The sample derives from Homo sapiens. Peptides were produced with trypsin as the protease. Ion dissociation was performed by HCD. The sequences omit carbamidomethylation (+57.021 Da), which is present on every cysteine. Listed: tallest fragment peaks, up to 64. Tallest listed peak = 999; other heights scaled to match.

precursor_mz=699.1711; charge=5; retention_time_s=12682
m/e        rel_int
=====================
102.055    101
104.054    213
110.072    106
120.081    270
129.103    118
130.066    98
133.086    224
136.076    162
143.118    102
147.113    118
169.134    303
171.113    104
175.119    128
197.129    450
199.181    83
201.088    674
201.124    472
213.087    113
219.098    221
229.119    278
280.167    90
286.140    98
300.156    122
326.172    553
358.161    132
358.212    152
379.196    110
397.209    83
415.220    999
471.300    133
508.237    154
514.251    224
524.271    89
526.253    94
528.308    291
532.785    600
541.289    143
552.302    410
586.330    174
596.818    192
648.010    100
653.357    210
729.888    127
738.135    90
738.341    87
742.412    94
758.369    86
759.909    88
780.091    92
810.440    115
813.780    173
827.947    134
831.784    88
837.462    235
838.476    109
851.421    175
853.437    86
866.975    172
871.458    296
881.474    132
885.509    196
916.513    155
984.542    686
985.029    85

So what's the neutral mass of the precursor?
3490.819 Da. Working: subtract the proton mass 1.00728 from the m/z, then multiply by 5.

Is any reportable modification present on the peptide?
No modifications to list.

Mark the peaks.
102.06 -> a_1 | 104.05 -> Imm-M | 110.07 -> Imm-H | 175.12 -> y_1 | 300.16 -> VAE internal | 326.17 -> b_3 | 379.20 -> b_4-H2O | 397.21 -> b_4 | 508.24 -> b_5-H2O | 524.27 -> y_9-NH3++ | 526.25 -> b_5 | 532.79 -> y_9++ | 596.82 -> y_10++ | 653.36 -> y_11++ | 738.34 -> b_7 | 759.91 -> y_13++ | 780.09 -> y_21+++ | 810.44 -> y_14++ | 813.78 -> y_22+++ | 837.46 -> y_23+++ | 851.42 -> b_8 | 853.44 -> y_7-NH3 | 866.98 -> y_15++ | 916.51 -> y_16++ | 985.03 -> y_17++

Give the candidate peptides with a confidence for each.
  EPVAEPDIMATNGVVHVITNVLQPPANRPQER (0.99)

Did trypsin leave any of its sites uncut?
None present.

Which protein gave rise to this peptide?
Transforming growth factor-beta-induced protein ig-h3 (TGFBI, Q15582), residues 611 to 642.